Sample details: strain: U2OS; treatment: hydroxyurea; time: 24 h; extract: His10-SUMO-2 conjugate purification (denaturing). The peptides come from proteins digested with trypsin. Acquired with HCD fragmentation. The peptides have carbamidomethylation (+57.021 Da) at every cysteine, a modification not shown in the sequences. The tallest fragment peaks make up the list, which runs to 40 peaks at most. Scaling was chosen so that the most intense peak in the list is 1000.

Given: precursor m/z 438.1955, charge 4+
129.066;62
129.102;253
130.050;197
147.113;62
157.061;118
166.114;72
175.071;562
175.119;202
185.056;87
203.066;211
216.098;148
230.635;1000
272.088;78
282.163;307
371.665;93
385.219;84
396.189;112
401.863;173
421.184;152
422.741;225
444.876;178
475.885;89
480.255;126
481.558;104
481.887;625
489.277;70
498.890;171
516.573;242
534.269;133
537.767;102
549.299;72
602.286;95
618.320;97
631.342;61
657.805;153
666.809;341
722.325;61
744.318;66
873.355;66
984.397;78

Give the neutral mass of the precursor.
1748.753 Da. Working: subtract the proton mass 1.00728 from the m/z, then multiply by 4.

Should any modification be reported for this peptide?
No modifications to list.

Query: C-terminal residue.
That is arginine (R).

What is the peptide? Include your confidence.
#1 DSSQEEDDIRDERR, very high, 99%

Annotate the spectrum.
175.119: y1, 166.114: y2(2+), 230.635: y3(2+), 422.741: y6(2+), 282.163: y6(3+), 480.255: y7(2+), 537.767: y8(2+), 602.286: y9(2+), 401.863: y9(3+), 666.809: y10(2+), 444.876: y10(3+), 516.573: y12(3+), 203.066: b2, 657.805: y10-H2O(2+), 722.325: y11-NH3(2+), 185.056: b2-H2O, 272.088: b3-H2O, 175.071: a2, 216.098: int SQ, 385.219: int DIR